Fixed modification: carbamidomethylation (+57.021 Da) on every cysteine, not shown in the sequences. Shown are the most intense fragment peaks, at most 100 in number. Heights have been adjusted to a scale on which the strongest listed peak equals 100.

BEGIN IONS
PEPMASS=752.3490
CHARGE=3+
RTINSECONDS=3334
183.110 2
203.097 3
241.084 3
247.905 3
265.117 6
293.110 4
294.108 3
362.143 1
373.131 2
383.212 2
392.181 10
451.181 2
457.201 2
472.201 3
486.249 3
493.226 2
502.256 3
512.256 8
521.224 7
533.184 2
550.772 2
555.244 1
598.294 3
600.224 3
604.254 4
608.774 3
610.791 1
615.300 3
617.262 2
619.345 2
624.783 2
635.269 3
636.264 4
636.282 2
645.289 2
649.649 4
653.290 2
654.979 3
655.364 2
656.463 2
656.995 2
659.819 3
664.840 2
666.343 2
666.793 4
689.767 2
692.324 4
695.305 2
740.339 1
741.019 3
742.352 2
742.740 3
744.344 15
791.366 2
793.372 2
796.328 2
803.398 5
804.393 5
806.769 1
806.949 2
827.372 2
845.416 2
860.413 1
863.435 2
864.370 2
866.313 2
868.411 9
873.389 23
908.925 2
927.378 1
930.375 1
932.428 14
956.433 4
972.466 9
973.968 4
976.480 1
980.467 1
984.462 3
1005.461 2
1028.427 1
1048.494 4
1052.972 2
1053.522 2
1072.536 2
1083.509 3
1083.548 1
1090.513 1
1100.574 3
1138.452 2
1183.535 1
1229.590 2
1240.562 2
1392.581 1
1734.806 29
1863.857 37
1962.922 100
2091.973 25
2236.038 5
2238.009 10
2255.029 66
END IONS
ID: YEVEENYVEKVETMEHAR (very strong)
Modified residues: none; Formula: C97H147N25O35S; Calculated monoisotopic mass: 2254.0212 Da; Precursor error: +1.8 ppm; Explained intensity: 67%; Bonds covered: 13 of 17; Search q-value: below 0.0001; From protein: Cell division protein FtsA (ftsA, A5FIX0); Position in protein: 417-434; Organism: Flavobacterium johnsoniae
Assignments: 383.21: y3, 512.26: y4, 744.34: y6, 873.39: y7, 972.47: y8, 550.77: y9^2, 1229.59: y10, 615.30: y10^2, 664.84: y11^2, 803.40: y13^2, 1734.81: y14, 1863.86: y15, 932.43: y15^2, 1962.92: y16, 654.98: y16^3, 2091.97: y17, 293.11: b2, 392.18: b3, 521.22: b4, 927.38: b7, 1083.51: y9-NH3, 1138.45: b9-NH3, 265.12: a2, 493.23: a4, 2255.03: parent, 472.20: int. VEEN

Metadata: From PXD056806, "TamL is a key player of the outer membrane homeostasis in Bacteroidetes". Sample source (organism): Flavobacterium johnsoniae. Sample details: medium: CYE medium. Proteins were subjected to digestion with trypsin. The measurements were made on timsTOF Pro.